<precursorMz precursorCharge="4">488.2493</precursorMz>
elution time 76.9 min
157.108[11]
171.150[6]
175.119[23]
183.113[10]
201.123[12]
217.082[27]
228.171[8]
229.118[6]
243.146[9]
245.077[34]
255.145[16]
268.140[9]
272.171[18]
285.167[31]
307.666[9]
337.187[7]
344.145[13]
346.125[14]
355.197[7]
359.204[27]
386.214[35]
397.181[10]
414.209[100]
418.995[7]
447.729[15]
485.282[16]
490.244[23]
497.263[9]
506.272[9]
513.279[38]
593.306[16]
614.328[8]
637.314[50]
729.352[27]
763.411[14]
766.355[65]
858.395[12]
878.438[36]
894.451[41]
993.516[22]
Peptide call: RQEVTDEVVKEFMSPR
Estimated confidence: 99%
Modified residues: none
Chemical formula: C83H136N24O28S
Share of listed intensity explained: 87%
Bond coverage: 14 of 15
Taxon: Equus caballus
Fragment ions: 157.108 (y1-H2O+); 175.119 (y1+); 183.113 (internal VT-H2O); 201.123 (internal VT); 217.082 (internal TD); 228.171 (internal VK); 229.118 (internal EV); 245.077 (internal DE); 255.145 (y2-NH3+); 268.140 (b2-NH3+); 272.171 (y2+); 285.167 (b2+); 307.666 (b5++); 344.145 (internal DEV); 346.125 (internal TDE); 359.204 (y3+); 386.214 (a3+); 397.181 (b3-NH3+); 414.209 (b3+); 447.729 (y7++); 485.282 (a4+); 490.244 (y4+); 497.263 (y8++); 513.279 (b4+); 614.328 (b5+); 637.314 (y5+); 729.352 (b6+); 766.355 (y6+); 858.395 (b7+); 894.451 (y7+); 993.516 (y8+)

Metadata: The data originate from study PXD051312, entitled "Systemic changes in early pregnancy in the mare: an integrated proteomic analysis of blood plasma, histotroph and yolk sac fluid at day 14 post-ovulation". Organism of origin: Equus caballus. The proteins underwent trypsin digestion. Peptide fragmentation: HCD.